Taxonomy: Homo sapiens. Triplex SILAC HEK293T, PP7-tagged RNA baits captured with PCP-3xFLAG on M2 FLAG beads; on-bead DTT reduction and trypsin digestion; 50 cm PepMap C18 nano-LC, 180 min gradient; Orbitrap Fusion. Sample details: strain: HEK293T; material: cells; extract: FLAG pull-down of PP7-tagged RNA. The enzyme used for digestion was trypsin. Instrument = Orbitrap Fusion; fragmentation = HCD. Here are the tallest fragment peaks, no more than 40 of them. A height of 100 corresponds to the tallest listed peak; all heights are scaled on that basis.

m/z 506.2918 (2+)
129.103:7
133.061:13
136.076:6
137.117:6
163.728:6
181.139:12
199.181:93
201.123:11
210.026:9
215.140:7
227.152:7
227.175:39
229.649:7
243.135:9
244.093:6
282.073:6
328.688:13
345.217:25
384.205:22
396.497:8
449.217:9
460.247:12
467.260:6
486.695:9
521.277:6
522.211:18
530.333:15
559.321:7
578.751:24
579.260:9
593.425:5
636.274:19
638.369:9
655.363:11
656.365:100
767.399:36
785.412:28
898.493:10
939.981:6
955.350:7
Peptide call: LLEPVDHGK[Label:2H(4)] [high, 99%]
Monoisotopic mass: 1010.5699 Da
Share of listed intensity explained: 64%
Protein match: Probable ATP-dependent RNA helicase DDX46 (DDX46, Q7L014)
Position in protein: 317-325
Order not fixed by the main ion series: H7-K9
Identified fragments: y3+ (345.217) | y4+ (460.247) | y5+ (559.321) | y6+ (656.365) | y6++ (328.688) | y7+ (785.412) | y8+ (898.493) | b2+ (227.175) | y6-H2O+ (638.369) | y7-H2O+ (767.399) | y7-H2O++ (384.205) | a2+ (199.181) | internal-LE-CO (215.140) | internal-LE (243.135) | internal-PVDH (449.217)